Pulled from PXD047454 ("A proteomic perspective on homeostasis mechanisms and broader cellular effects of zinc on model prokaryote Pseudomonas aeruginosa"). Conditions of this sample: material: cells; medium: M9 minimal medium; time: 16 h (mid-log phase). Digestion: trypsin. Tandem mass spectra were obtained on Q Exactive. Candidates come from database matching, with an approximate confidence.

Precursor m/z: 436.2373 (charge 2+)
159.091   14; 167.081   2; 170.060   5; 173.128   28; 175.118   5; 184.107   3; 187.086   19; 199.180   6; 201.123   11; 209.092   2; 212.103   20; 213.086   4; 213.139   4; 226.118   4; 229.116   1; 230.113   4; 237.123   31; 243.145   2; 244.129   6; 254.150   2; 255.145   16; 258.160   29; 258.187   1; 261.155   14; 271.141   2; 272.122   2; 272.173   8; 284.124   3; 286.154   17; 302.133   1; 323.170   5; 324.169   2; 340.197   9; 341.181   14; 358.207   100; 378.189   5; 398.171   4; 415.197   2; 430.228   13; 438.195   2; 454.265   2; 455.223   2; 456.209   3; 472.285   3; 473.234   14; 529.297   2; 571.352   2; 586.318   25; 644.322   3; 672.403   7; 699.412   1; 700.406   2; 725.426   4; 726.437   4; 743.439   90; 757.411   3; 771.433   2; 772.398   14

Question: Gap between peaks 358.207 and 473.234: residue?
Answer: Gap: 115.027 | Match: aspartate (D) | Residue mass: 115.027

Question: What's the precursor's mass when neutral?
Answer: 870.460 Da, where the mass equals 2 times (m/z − 1.00728).

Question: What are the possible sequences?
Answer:
1) VWLDPNK (0.99)

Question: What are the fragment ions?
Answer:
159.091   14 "imm W"; 167.081   2 "?"; 170.060   5 "?"; 173.128   28 "?"; 175.118   5 "?"; 184.107   3 "PN-CO internal"; 187.086   19 "?"; 199.180   6 "?"; 201.123   11 "LD-CO internal"; 209.092   2 "?"; 212.103   20 "PN internal"; 213.086   4 "DP internal"; 213.139   4 "?"; 226.118   4 "?"; 229.116   1 "LD internal"; 230.113   4 "?"; 237.123   31 "y4++"; 243.145   2 "y2-H2O"; 244.129   6 "y2-NH3"; 254.150   2 "?"; 255.145   16 "?"; 258.160   29 "a2"; 258.187   1 "?"; 261.155   14 "y2"; 271.141   2 "?"; 272.122   2 "?"; 272.173   8 "?"; 284.124   3 "?"; 286.154   17 "b2"; 302.133   1 "?"; 323.170   5 "?"; 324.169   2 "?"; 340.197   9 "y3-H2O"; 341.181   14 "y3-NH3"; 358.207   100 "y3"; 378.189   5 "y6-NH3++"; 398.171   4 "?"; 415.197   2 "WLD internal"; 430.228   13 "?"; 438.195   2 "?"; 454.265   2 "?"; 455.223   2 "y4-H2O"; 456.209   3 "y4-NH3"; 472.285   3 "?"; 473.234   14 "y4"; 529.297   2 "?"; 571.352   2 "?"; 586.318   25 "y5"; 644.322   3 "?"; 672.403   7 "?"; 699.412   1 "?"; 700.406   2 "?"; 725.426   4 "?"; 726.437   4 "?"; 743.439   90 "?"; 757.411   3 "?"; 771.433   2 "?"; 772.398   14 "y6"

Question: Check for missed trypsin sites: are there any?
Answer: There are none.

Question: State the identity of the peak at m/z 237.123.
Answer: What appears at m/z 237.123 is y4++, namely the last 4 residues (DPNK), charge 2+.

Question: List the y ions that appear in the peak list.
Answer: y2, y3, y4, y5 and y6.

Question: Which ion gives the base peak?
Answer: The signal at m/z 358.207 is annotated y3: the last 3 residues (PNK), charge 1+.